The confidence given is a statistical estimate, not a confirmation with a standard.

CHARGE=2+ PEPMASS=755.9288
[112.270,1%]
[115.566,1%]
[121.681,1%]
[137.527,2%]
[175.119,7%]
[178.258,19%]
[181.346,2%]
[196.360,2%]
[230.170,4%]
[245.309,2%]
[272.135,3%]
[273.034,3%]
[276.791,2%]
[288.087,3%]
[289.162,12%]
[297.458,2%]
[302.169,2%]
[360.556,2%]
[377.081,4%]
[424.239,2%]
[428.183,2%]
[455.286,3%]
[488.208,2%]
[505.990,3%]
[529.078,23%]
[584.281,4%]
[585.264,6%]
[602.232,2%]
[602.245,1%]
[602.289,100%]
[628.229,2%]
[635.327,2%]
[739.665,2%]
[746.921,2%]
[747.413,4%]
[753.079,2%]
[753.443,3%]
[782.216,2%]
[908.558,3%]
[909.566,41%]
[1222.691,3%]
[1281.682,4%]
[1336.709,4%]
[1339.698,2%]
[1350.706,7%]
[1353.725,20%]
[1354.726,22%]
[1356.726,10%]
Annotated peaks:
175.119	y1 +R
289.162	y2 +N
602.289	y5 +PSE
909.566	b3 +[TMTpro]-GK[TMTpro]D
1222.691	b6 +PSE
272.135	y2-17
488.208	y4-17
584.281	y5-18
585.264	y5-17
746.921	parent-18(2+)
747.413	parent-17(2+)
Possible identities:
1. [TMTpro]-GK[TMTpro]DPSENR - 85%
Theoretical neutral mass: 1509.8397 Da
Precursor error: +2.2 ppm
Protein: Band 4.1-like protein 2 (Epb41l2, O70318)
Residues: 64-71
Organism: Mus musculus

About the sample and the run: The sample under study is from Mus musculus. The digestion used trypsin. Instrument and fragmentation method: Orbitrap Fusion Lumos, HCD.